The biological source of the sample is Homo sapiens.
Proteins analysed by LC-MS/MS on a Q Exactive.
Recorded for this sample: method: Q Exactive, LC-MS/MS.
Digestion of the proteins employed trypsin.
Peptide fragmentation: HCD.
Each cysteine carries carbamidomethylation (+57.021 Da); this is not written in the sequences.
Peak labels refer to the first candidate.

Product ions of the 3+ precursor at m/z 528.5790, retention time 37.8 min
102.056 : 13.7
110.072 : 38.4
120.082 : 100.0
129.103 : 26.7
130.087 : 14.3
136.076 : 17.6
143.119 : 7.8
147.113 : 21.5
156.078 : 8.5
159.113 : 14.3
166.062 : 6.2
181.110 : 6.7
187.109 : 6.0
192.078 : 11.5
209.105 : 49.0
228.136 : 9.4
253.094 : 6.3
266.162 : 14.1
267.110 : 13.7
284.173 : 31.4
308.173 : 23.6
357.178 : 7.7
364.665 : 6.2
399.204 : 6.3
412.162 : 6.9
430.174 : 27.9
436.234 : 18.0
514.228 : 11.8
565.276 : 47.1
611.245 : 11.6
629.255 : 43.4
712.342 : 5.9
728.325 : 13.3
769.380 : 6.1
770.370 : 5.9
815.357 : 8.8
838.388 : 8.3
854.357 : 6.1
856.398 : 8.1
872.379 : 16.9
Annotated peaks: 147.113 [y1] | 284.173 [y2] | 399.204 [y3] | 514.228 [y4] | 629.255 [y5] | 728.325 [y6] | 364.665 [y6++] | 815.357 [y7] | 872.379 [y8] | 209.105 [b2] | 308.173 [b3] | 436.234 [b4] | 565.276 [b5] | 712.342 [b6] | 856.398 [b8] | 129.103 [y1-H2O] | 130.087 [y1-NH3] | 266.162 [y2-H2O] | 611.245 [y5-H2O] | 838.388 [b8-H2O] | 181.110 [a2] | 159.113 [internal SV-CO] | 187.109 [internal SV] | 228.136 [internal VQ] | 253.094 [internal DH] | 357.178 [internal VQE] | 102.056 [Imm-E] | 110.072 [Imm-H] | 120.082 [Imm-F]
Match: AHVQEFGSVDDDHK
Confidence: 99%
Monoisotopic mass: 1582.7012 Da; Error: +8.8 ppm; Intensity explained: 83%; Bonds covered: 12 of 13; Species: Homo sapiens; Residues the ladder does not order: A1-H2